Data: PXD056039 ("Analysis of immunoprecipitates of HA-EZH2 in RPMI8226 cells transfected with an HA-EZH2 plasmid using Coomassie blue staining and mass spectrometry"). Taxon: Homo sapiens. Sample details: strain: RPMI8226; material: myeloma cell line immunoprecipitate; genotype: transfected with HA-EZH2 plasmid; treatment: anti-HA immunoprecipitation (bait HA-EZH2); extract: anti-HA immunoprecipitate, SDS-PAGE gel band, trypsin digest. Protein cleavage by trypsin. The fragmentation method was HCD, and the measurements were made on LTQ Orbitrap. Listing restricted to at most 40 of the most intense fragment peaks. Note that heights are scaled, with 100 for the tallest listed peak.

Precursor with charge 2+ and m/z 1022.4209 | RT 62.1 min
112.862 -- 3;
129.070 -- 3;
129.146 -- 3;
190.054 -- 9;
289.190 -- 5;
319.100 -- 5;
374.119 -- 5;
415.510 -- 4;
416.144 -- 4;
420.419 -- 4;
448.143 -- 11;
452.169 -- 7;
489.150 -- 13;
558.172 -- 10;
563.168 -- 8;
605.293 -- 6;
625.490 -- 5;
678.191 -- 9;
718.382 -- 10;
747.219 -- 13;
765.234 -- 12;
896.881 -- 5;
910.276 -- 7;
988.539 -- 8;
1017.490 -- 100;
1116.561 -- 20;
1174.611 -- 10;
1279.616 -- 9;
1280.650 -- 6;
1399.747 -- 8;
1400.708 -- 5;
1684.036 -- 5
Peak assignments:
b1 190.054
b2 319.100
EED internal 374.119
b3 448.143
EEDD internal 489.150
b4 563.168
y5 605.293
b5 678.191
y6 718.382
b6-H2O 747.219
b6 765.234
b7-H2O 910.276
y9 1017.490
y10 1116.561
y11 1279.616
Interpretation: [+42.0106]-M[+15.9949]EEDDSYVPSDLTAEER
How sure: 0.99
Mods: acetylation on the N-terminus and oxidation on M1
Molecular formula: C83H126N20O38S
Calculated monoisotopic mass: 2042.8263 Da
Share of listed intensity explained: 71%
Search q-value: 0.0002
Protein match: Cytohesin-1 (CYTH1, Q15438)
Taxon: Homo sapiens